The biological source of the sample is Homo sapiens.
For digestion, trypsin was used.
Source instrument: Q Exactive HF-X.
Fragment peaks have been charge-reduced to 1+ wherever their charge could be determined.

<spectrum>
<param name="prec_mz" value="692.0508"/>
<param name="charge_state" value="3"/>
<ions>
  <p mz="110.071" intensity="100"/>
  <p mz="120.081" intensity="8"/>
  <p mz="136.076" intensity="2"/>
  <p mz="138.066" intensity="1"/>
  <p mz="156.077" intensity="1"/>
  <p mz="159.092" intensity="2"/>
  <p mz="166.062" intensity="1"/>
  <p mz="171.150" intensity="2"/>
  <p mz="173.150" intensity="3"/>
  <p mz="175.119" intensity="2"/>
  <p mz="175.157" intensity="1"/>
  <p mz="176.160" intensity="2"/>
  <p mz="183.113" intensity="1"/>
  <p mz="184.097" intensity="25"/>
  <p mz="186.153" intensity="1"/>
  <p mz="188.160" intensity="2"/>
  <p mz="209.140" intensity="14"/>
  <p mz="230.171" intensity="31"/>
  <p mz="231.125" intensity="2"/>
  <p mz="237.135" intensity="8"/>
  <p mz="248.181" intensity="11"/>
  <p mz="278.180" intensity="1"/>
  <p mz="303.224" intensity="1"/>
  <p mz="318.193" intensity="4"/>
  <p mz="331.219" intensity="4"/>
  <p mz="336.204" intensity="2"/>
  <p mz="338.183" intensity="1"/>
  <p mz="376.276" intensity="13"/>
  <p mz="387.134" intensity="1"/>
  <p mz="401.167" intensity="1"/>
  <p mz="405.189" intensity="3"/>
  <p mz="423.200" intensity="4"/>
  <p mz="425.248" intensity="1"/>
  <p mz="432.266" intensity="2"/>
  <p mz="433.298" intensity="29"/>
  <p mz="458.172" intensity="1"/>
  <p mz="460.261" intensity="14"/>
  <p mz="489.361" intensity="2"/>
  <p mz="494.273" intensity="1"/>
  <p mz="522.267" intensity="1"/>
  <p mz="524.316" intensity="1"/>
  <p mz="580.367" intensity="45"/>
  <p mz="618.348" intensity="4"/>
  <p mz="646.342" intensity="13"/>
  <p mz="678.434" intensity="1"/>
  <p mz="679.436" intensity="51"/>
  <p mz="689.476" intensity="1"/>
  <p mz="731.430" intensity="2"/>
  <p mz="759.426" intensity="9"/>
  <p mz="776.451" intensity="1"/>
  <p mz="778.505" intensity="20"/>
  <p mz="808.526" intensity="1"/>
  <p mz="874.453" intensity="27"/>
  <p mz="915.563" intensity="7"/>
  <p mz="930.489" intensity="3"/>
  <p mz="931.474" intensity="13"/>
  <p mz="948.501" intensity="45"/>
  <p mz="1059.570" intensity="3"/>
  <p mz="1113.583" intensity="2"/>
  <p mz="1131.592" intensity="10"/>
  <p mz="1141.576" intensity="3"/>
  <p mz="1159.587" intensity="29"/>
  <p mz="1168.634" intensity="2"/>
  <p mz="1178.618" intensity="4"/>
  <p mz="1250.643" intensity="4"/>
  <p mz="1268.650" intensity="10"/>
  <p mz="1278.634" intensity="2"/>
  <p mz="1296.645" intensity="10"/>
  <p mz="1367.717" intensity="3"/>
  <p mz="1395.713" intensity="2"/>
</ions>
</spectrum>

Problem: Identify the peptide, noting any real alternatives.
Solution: (tmt)-TEWLDGK(succ)HVVFGK(tmt) (prob. 90%)

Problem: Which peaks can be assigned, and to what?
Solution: y1 = 376.276 | y2 = 433.298 | y3 = 580.367 | y4 = 679.436 | y5 = 778.505 | y6 = 915.563 | b1 = 331.219 | b2 = 460.261 | b3 = 646.342 | b4 = 759.426 | b5 = 874.453 | b6 = 931.474 | b7 = 1159.587 | b8 = 1296.645 | b9 = 1395.713 | b7-H2O = 1141.576 | b8-H2O = 1278.634 | a1 = 303.224 | a2 = 432.266 | a3 = 618.348 | a4 = 731.430 | a7 = 1131.592 | a8 = 1268.650 | a9 = 1367.717 | int HV-CO = 209.140 | int HV = 237.135 | int HVV = 336.204 | int DGK(succ) = 401.167 | int GK(succ)H = 423.200 | int GK(succ)HV = 522.267 | imm. H = 110.071 | imm. F = 120.081 | imm. W = 159.092 | cleaved tag = 230.171

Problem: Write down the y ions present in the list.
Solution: y1, y2, y3, y4, y5 and y6.

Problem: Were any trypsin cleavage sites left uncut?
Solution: None.

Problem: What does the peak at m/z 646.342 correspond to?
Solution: Ion b3 is the peak at m/z 646.342: the first 3 residues (TEW), charge 1+.

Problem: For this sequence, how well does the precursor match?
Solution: Using the theoretical m/z of 692.0506, one obtains an error of +0.2 ppm.